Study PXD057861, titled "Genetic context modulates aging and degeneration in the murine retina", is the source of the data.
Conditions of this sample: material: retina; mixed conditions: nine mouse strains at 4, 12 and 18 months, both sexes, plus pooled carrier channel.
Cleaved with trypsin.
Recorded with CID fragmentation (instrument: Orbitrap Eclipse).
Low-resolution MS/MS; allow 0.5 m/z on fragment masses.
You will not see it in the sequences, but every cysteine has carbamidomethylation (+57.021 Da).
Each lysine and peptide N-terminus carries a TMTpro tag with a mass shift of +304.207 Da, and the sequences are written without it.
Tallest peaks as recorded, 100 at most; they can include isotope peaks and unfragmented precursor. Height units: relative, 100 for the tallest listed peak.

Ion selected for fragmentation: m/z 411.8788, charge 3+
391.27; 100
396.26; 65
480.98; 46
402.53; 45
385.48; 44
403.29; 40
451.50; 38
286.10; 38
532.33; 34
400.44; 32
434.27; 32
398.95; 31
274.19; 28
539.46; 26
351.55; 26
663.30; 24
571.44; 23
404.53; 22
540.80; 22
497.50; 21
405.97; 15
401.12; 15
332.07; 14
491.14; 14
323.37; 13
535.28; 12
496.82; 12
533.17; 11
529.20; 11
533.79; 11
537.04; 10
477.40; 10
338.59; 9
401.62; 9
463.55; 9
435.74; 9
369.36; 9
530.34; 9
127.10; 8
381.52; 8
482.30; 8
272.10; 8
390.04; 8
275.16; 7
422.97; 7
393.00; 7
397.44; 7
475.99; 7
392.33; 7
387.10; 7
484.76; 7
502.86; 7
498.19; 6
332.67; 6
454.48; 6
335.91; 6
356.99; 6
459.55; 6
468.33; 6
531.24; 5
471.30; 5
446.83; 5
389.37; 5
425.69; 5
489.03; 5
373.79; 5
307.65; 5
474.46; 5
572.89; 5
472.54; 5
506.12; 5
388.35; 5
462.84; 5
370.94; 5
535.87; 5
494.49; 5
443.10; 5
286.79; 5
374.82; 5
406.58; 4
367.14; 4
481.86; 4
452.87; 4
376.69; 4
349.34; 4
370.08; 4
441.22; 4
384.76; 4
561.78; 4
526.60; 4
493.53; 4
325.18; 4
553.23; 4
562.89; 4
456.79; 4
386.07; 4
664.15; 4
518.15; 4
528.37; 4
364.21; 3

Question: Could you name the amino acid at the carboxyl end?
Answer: The residue is arginine (R).

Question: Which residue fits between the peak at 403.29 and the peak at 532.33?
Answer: Observed 129.04, residue mass 129.04, matched to glutamate (E).

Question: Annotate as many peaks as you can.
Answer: y(2) = 274.19 | y(3) = 403.29 | y(4) = 532.33 | y(5) = 663.30 | y(5)^2 = 332.07 | b(1) = 434.27 | b(2) = 571.44 | b(2)^2 = 286.10 | b(5)^2 = 480.98 | y(5)-H2O^2 = 323.37 | precursor-H2O^3 = 405.97 | y(4) M+1 = 533.17 | y(5) M+1 = 664.15

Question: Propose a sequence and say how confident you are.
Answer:
1. EHMEEVR [firm, 98%]